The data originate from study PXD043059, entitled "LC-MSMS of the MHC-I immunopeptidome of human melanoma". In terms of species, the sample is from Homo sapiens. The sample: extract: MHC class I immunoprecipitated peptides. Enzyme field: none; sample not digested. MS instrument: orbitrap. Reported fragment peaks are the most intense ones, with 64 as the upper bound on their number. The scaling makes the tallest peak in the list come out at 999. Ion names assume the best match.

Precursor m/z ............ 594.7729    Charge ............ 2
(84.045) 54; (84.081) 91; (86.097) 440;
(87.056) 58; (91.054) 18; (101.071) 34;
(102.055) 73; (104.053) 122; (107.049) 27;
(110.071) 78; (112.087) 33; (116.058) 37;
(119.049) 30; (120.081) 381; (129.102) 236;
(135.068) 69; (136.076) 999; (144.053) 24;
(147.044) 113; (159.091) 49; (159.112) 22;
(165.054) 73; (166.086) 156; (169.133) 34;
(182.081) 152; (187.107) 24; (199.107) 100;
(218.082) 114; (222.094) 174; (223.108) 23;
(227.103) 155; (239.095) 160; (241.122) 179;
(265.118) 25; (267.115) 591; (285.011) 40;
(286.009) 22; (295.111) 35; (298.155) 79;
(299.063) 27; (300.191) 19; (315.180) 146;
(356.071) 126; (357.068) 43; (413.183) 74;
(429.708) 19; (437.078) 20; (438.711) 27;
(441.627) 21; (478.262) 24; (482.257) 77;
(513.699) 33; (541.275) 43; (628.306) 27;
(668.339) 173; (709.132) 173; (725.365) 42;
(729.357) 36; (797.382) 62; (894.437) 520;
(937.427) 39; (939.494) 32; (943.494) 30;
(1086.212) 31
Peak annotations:
ion	m/z
Imm-E-H2O	84.05
Imm-K-NH3	84.08
Imm-E	102.06
Imm-M	104.05
Imm-F	120.08
Imm-Y	136.08
Imm-W	159.09
y1+	166.09
internal PE-CO	199.11
internal PE	227.10
a2+	267.12
b2+	295.11
internal WK	315.18
internal PEW	413.18
y4+	482.26
internal PEWK	541.28
internal PEWKS	628.31
y5+	668.34
internal PEWKST	729.36
y6+	797.38
y7+	894.44
Leading candidate: MYPEWKSTF
Certainty: 0.98
Intensity explained: 57% | Cleavages seen: 5 of 8 | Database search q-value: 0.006 | From protein: Protein kinase C delta type (PRKCD, Q05655)